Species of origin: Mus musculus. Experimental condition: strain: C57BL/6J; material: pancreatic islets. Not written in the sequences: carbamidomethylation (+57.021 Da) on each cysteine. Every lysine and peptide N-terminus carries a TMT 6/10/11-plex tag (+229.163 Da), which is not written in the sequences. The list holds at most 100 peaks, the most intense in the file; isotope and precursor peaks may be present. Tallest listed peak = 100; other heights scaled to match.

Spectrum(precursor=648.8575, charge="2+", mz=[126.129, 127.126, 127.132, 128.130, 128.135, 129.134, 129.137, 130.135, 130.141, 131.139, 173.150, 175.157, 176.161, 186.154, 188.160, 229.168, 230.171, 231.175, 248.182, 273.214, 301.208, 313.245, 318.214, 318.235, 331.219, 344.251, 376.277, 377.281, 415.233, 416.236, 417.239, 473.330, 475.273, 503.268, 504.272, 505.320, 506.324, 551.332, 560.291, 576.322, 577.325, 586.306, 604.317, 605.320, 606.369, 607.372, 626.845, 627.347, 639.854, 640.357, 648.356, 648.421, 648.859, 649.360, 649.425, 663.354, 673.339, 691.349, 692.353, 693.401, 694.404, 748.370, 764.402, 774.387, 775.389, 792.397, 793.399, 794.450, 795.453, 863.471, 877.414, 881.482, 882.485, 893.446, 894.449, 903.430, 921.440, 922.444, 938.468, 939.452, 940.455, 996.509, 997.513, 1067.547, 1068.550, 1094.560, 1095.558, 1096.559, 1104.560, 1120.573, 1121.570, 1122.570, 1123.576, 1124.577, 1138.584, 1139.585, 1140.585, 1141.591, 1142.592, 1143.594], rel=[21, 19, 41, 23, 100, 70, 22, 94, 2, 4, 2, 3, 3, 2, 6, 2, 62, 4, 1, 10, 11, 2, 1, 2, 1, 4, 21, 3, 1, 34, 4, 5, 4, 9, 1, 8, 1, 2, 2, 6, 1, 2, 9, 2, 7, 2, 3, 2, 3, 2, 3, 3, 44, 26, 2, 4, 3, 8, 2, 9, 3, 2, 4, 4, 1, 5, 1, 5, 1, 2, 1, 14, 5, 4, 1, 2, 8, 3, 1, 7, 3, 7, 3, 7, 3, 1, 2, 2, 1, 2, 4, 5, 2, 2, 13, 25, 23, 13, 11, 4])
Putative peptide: AN(+0.98)STSTEK 99%
Elemental formula: C48[13C]8H95N11[15N]2O21
Backbone bonds with an ion: 7 of 7
Protein: Cell surface glycoprotein MUC18 (Mcam, Q8R2Y2)
Precursor neutral mass: 1295.700 Da
Residues whose order the peaks leave open: none
What each peak is: 126.129 = tag reporter; 127.126 = tag reporter; 127.132 = tag reporter; 128.130 = tag reporter; 128.135 = tag reporter; 129.134 = tag reporter; 129.137 = tag reporter; 130.135 = tag reporter; 130.141 = tag reporter; 131.139 = tag reporter; 230.171 = cleaved tag; 231.175 = cleaved tag isotope; 273.214 = a1; 301.208 = b1; 376.277 = y1; 377.281 = y1 isotope; 416.236 = b2; 417.239 = b2 isotope; 475.273 = a3; 503.268 = b3; 504.272 = b3 isotope; 505.320 = y2; 506.324 = y2 isotope; 576.322 = a4; 577.325 = a4 isotope; 586.306 = b4-H2O; 604.317 = b4; 605.320 = b4 isotope; 606.369 = y3; 607.372 = y3 isotope; 639.854 = prec-H2O++; 640.357 = prec-H2O++ isotope; 648.859 = prec++; 649.360 = prec++ isotope; 663.354 = a5; 673.339 = b5-H2O; 691.349 = b5; 692.353 = b5 isotope; 693.401 = y4; 694.404 = y4 isotope; 764.402 = a6; 774.387 = b6-H2O; 775.389 = b6-H2O isotope; 792.397 = b6; 793.399 = b6 isotope; 794.450 = y5; 795.453 = y5 isotope; 863.471 = y6-H2O; 881.482 = y6; 882.485 = y6 isotope; 893.446 = a7; 894.449 = a7 isotope; 903.430 = b7-H2O; 921.440 = b7; 922.444 = b7 isotope; 996.509 = y7; 997.513 = y7 isotope